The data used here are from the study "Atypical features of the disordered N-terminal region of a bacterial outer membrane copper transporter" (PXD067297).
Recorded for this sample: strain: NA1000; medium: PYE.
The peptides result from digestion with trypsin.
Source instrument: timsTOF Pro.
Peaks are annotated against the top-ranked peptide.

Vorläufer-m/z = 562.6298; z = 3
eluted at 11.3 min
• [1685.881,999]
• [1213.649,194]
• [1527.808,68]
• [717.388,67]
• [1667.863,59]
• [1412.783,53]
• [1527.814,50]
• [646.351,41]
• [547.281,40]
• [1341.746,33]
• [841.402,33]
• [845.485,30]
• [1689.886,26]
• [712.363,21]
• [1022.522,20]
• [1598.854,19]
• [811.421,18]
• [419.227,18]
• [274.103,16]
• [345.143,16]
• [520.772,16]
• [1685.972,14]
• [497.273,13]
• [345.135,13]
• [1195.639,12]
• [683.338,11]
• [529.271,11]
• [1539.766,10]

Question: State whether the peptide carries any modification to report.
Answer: No, nothing to report.

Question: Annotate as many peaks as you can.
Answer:
m/z 274.103: b3
m/z 345.143: b4
m/z 419.227: y5
m/z 497.273: internal PAAEK
m/z 520.772: b11^2+
m/z 529.271: y6-18
m/z 547.281: y6
m/z 646.351: y7
m/z 712.363: b8
m/z 717.388: y8
m/z 841.402: b9
m/z 845.485: y9
m/z 1022.522: b11-18
m/z 1195.639: y13-18
m/z 1213.649: y13
m/z 1341.746: y14
m/z 1412.783: y15
m/z 1527.814: y16
m/z 1539.766: b17
m/z 1598.854: y17
m/z 1685.881: prec

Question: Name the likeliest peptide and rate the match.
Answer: SADAKPAAEKAVQSAGGK - 0.99

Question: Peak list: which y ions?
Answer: y5, y6, y7, y8, y9, y13, y14, y15, y16 and y17.

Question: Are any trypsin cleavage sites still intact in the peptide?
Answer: 1: after K10.

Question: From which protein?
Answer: TonB-dependent receptor (CCNA_03248, A0A0H3CB68), residues 25 to 42.